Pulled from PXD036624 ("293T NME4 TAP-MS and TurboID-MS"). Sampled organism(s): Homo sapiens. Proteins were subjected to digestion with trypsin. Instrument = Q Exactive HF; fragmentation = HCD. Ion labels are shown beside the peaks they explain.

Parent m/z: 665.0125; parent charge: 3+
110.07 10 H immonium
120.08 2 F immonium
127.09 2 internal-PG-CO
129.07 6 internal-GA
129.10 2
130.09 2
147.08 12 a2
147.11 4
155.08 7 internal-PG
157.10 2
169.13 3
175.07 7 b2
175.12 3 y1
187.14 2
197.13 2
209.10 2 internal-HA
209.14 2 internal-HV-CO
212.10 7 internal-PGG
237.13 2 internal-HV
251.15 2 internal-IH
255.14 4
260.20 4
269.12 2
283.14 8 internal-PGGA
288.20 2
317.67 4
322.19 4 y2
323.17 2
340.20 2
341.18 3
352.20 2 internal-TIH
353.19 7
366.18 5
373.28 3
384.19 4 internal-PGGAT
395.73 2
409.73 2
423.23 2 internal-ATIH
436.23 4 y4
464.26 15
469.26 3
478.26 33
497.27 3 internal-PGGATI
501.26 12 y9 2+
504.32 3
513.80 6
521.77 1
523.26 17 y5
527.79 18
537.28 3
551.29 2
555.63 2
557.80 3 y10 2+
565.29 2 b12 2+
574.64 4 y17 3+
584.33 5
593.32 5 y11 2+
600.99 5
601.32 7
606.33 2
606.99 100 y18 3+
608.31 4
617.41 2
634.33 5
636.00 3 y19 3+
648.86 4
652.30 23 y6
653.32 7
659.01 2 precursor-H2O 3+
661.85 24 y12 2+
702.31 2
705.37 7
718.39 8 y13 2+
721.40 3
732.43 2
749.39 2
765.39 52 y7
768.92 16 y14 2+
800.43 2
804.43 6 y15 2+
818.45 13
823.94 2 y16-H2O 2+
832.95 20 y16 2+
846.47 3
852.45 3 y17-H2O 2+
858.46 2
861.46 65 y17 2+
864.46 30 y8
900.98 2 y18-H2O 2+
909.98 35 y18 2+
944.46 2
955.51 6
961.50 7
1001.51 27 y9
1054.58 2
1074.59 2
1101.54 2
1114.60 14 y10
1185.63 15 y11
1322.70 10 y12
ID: SSPGGATIHALHVLESGGFR
Match confidence: confident
Not ruled out: none
Modified residues: none
Molecular formula: C87H137N27O27
Backbone bonds with an ion: 18 of 19
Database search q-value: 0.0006
From protein: Pyrroline-5-carboxylate reductase 1, mitochondrial (PYCR1, P32322)
Neutral mass: 1992.016 Da